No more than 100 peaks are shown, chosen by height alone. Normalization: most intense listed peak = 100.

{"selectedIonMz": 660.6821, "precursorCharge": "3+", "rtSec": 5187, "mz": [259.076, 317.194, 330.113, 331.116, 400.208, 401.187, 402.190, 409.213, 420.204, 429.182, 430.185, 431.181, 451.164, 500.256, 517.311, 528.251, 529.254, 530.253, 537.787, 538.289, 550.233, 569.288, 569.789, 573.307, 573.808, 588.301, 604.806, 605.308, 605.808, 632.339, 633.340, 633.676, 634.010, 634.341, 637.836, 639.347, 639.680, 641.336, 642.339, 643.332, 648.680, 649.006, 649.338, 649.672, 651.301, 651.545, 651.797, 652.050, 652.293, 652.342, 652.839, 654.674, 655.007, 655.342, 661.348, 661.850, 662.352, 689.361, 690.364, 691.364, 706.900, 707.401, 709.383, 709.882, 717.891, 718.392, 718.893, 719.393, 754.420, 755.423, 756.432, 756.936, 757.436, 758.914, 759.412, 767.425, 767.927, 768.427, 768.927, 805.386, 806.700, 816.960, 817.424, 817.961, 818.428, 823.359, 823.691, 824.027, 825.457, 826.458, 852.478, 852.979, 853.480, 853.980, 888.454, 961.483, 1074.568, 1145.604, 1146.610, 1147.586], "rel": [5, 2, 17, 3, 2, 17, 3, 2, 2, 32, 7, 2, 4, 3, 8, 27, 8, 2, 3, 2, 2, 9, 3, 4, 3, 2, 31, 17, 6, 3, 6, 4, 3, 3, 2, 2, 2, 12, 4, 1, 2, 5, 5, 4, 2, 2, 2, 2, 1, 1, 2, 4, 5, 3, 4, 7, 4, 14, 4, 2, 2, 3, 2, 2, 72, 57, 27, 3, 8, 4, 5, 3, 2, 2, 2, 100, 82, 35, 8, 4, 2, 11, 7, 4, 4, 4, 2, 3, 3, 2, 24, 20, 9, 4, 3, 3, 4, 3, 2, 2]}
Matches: no reliable match
Precursor neutral mass: 1979.024 Da

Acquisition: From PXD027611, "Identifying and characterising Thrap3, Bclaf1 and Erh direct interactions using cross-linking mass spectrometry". Organism(s): Mus musculus. Experimental condition: strain: mouse embryonic stem cells; material: nuclear extract; treatment: DSSO cross-linking; extract: anti-ARID1A immunoprecipitation, high-pH reversed-phase fractionated. The protease here was trypsin. Fragmentation was carried out by CID, with Orbitrap Fusion Lumos as the instrument.